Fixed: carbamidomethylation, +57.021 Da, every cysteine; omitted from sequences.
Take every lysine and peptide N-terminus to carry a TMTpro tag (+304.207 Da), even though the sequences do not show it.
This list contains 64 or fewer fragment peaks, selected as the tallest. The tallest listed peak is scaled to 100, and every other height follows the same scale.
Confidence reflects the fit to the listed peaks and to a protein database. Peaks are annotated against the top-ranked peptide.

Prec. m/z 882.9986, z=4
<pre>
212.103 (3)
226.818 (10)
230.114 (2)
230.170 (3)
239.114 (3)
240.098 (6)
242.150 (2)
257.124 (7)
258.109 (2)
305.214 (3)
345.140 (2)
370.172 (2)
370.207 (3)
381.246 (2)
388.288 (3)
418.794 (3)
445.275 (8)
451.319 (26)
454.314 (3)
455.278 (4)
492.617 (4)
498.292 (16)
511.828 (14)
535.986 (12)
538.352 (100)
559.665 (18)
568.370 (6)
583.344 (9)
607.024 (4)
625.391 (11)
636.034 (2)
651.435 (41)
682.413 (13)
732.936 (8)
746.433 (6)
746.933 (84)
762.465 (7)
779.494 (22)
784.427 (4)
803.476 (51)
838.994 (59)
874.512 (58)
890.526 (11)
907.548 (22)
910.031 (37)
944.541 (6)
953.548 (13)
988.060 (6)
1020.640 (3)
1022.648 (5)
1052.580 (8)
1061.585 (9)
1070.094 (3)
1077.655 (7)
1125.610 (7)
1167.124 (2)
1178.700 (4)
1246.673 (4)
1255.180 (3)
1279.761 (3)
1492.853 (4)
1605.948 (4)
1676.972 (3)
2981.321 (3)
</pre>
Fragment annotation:
538.35: y2
746.93: b8^2+
838.99: b10^2+
874.51: b11^2+
803.48: b9^2+
651.44: y3
910.03: b12^2+
451.32: y1
907.55: y5
779.49: y4
511.83: b4^2+
682.41: b7^2+
953.55: b13^2+
625.39: b6^2+
890.53: y5-NH3
1061.59: b15^2+
1052.58: b15-H2O^2+
445.28: y5-H2O^2+
1077.66: y7
762.47: y4-NH3
257.12: internal-QQ
1125.61: b16^2+
944.54: b13-H2O^2+
568.37: b5^2+
988.06: b14-H2O^2+
240.10: internal-EQ-H2O
1022.65: b4
1492.85: b8
1178.70: y8
1605.95: b9
370.21: internal-IQQ
1020.64: y6
212.10: internal-QT-H2O
454.31: b3^2+
418.79: b2^2+
1676.97: b10
305.21: tag ion
1279.76: y9
1255.18: b19^2+
230.11: internal-QT
258.11: internal-EQ
345.14: internal-SEQ
242.15: internal-IQ
381.25: y4-H2O^2+
1167.12: b17-H2O^2+
Possible sequences:
1. KVADLNNEIAAASSEQTTGIQQISK [very strong]
Modified residues: only the fixed ones; Formula: C133[13C]21H261N35[15N]6O51; Precursor error: +1.0 ppm; Matched intensity: 86%; Bond coverage: 22 of 24; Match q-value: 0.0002; Protein: Methyl accepting chemotaxis protein (Bd1872, Q6MLY1); Precursor neutral mass: 3527.965 Da

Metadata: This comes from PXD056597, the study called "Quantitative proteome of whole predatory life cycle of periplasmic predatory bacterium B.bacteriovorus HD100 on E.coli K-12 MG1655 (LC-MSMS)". The sample was prepared from Bdellovibrio bacteriovorus HD100. Conditions of this sample: strain: HD100 and K-12 MG1655; material: cell pellet; genotype: wild type; medium: Ca/HEPES buffer. Digest: trypsin. Which instrument? Orbitrap Fusion Lumos.